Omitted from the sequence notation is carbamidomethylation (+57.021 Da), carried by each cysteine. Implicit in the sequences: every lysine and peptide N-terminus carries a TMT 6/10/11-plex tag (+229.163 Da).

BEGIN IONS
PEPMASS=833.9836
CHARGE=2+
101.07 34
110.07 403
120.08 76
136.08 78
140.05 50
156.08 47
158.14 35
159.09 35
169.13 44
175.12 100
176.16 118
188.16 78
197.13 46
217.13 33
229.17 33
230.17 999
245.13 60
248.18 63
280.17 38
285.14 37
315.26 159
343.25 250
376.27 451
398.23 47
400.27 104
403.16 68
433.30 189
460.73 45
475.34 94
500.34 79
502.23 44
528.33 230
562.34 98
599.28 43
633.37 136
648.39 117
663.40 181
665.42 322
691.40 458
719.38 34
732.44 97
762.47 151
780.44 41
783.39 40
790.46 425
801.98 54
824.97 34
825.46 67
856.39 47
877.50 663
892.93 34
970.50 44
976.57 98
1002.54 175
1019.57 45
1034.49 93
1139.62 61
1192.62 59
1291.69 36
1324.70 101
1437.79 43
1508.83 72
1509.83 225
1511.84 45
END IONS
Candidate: IGQYVPDW[+3.9949]VK
Posterior probability: 90%
Elemental formula: C73[13C]8H125N15[15N]2O20; Calculated monoisotopic mass: 1665.9496 Da; Mass error: +1.8 ppm; Matched intensity: 69%; Bonds covered: 9 of 9; Source protein: ATP synthase subunit d, mitochondrial (NEMVEDRAFT_v1g191692, A7SNG9); Neutral mass: 1665.953 Da
Annotation: 101.07 = imm. Q, 136.08 = imm. Y, 159.09 = imm. W, 169.13 = internal-VP-CO, 197.13 = internal-VP, 230.17 = intact tag, 315.26 = a1, 343.25 = b1, 376.27 = y1, 400.27 = b2, 403.16 = internal-PDW[+3.9949], 475.34 = y2, 500.34 = a3, 502.23 = internal-VPDW[+3.9949], 528.33 = b3, 648.39 = y3-NH3, 663.40 = a4, 665.42 = y3, 691.40 = b4, 762.47 = a5, 780.44 = y4, 790.46 = b5, 824.97 = p-H2O++, 825.46 = p-NH3++, 877.50 = y5, 976.57 = y6, 1002.54 = b7, 1139.62 = y7, 1192.62 = b8, 1291.69 = b9, 1324.70 = y9

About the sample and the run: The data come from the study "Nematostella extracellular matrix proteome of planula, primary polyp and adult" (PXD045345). The specimen is from Nematostella vectensis. The peptides result from digestion with trypsin. The mass spectrometer was Q Exactive.